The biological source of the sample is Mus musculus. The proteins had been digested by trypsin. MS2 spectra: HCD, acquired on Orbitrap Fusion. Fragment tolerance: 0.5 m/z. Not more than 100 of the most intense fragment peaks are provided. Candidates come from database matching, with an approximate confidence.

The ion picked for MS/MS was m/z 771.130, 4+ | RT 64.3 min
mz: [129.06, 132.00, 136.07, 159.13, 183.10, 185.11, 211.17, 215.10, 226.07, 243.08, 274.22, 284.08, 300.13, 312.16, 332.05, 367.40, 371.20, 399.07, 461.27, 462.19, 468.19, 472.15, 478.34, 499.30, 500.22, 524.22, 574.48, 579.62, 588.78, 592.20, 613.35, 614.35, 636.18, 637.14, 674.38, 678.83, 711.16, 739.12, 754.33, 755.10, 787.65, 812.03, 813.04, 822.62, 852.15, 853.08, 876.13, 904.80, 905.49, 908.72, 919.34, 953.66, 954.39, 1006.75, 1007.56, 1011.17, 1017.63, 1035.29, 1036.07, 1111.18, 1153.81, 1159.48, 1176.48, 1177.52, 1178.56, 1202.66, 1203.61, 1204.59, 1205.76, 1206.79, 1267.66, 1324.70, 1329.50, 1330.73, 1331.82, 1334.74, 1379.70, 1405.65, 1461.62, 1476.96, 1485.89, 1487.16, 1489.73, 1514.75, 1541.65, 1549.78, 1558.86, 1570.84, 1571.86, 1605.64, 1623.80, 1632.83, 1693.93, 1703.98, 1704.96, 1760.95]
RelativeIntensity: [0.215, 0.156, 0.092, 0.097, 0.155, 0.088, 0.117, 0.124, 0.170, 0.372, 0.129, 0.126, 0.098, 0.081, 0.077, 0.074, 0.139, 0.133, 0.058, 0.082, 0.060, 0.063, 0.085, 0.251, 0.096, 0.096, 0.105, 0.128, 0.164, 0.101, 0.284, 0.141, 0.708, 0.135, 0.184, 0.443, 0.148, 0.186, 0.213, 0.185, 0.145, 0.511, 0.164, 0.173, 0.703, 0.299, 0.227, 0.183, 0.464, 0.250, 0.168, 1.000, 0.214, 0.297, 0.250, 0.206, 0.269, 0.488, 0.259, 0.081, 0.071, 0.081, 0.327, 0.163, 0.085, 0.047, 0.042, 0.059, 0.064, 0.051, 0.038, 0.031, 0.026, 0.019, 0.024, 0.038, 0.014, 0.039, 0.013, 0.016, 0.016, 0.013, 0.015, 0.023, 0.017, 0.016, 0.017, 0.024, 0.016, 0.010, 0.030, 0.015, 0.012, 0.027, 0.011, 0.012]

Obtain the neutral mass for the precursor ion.
The expression (m/z − 1.00728) × 4 evaluates to 3080.491 Da.

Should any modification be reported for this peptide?
No.

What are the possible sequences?
KKNPFEESSEPWDSSMNLFSKPIEVR
Conf.: almost certain, 99%
Not ruled out: none found

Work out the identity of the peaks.
274.22 is y2 +VR, 613.35 is y5 +PIE, 1202.66 is y10, 711.16 is y12^2 +SM, 754.33 is y13^2 +S, 812.03 is y14^2 +D, 953.66 is y16^2 +PW, 636.18 is y16^3, 129.06 is b2^2 +KK, 371.20 is b3 +N, 468.19 is b4 +P, 524.22 is b9^2, 1176.48 is b10 +E, 588.78 is b10^2, 499.30 is y4-17, 1159.48 is b10-17, 822.62 is b14-18^2, 904.80 is y23^3 or y15^2, 159.13 is W immonium, 500.22 is y4-17+i, 614.35 is y5+i, 1177.52 is b10+i, 1203.61 is y10+i

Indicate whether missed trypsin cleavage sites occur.
The number of missed sites is 2: after K1 and K2.

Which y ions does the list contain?
y2, y5, y10, y12, y13, y14 and y16.